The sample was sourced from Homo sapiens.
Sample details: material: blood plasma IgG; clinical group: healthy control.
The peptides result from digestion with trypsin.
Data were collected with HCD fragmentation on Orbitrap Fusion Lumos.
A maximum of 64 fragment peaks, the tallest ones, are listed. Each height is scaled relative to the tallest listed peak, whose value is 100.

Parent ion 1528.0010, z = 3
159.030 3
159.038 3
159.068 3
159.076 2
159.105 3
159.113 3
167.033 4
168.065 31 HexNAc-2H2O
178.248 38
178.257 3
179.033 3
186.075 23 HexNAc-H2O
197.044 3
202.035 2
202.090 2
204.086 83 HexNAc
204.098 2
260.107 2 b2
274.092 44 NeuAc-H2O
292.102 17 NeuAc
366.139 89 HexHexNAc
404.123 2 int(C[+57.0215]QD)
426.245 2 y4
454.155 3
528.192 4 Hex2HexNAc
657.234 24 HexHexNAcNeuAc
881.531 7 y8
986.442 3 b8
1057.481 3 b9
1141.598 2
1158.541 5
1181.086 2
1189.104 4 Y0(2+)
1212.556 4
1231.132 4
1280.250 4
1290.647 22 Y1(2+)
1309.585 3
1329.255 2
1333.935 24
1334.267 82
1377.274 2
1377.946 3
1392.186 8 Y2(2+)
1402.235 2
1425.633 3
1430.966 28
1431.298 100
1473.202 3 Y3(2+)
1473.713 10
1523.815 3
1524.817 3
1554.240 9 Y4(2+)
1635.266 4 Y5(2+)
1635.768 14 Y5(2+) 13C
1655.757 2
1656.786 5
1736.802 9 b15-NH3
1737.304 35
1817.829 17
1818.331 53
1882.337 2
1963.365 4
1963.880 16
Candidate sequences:
1) VC[+57.0215]QDC[+57.0215]PLLAPLN[+2204.7724]DTRVVHAAK, 0.90
Chemical formula: C185H305N37O92S2; Calculated monoisotopic mass: 4580.9767 Da; Mass error: +1.0 ppm; Bond coverage: 5 of 20; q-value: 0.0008; Protein: Alpha-2-HS-glycoprotein (AHSG, P02765); Taxon: Homo sapiens; Measured neutral mass: 4580.981 Da; Order not shown by the fragments: V1-C2, Q3-L8, P10-D13, T14-V17, H18-K21